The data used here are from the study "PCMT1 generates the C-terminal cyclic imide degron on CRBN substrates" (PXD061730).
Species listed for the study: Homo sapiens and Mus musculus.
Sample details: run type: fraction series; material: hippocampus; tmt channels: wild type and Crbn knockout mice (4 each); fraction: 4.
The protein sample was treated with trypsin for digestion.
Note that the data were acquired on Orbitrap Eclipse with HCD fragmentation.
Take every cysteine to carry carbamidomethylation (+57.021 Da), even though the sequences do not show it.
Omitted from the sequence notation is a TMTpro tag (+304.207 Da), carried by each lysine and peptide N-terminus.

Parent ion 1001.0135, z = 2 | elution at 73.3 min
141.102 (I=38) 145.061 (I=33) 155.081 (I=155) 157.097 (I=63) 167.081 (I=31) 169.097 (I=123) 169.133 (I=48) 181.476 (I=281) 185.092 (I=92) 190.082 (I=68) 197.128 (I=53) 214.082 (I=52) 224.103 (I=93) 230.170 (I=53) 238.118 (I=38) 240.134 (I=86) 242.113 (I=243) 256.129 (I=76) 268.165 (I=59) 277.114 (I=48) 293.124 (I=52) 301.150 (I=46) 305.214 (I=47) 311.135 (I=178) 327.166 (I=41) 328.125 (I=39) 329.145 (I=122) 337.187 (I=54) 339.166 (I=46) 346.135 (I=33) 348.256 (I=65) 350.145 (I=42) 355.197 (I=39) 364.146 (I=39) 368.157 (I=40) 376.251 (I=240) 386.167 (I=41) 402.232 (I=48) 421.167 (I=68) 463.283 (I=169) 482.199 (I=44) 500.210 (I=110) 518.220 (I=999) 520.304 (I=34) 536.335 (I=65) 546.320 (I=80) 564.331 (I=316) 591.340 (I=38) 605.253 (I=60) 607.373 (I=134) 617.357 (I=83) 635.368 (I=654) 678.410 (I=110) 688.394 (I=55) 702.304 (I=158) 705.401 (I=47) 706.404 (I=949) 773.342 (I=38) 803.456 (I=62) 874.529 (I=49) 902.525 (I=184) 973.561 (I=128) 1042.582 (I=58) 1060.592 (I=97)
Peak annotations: internal AP-CO 141.102, internal GS 145.061, internal PG 155.081, internal SP-CO 157.097, internal SP-H2O 167.081, internal AP 169.097, internal PV-CO 169.133, internal SP 185.092, y3 190.082, internal PV 197.128, internal SPG-H2O 224.103, internal ASP-H2O 238.118, internal AAP 240.134, internal SPG 242.113, internal ASP 256.129, internal APV 268.165, y4 277.114, cleaved tag 305.214, internal ASPA 327.166, internal SPGS 329.145, internal PAAP 337.187, internal PSPG 339.166, y5-H2O 346.135, a1 348.256, internal PVAS 355.197, y5 364.146, b1 376.251, internal PGSSG 386.167, y6 421.167, b2 463.283, y7-H2O 500.210, y7 518.220, a3 536.335, b3-H2O 546.320, b3 564.331, y8 605.253, a4 607.373, b4-H2O 617.357, b4 635.368, a5 678.410, b5-H2O 688.394, y9 702.304, b5 706.404, y10 773.342, b6 803.456, a7 874.529, b7 902.525, b8 973.561, b9-H2O 1042.582, b9 1060.592
Match: ASTAAPVASPAAPSPGSSGGG [0.99]
Mods: only the fixed ones | Formula: C78[13C]7H138N22[15N]2O31 | Precursor mass error: -0.5 ppm | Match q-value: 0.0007 | Source protein: Synapsin-1 (Syn1, O88935) | Cleavage: one end was not made by the enzyme | Order not shown by the fragments: P10-A11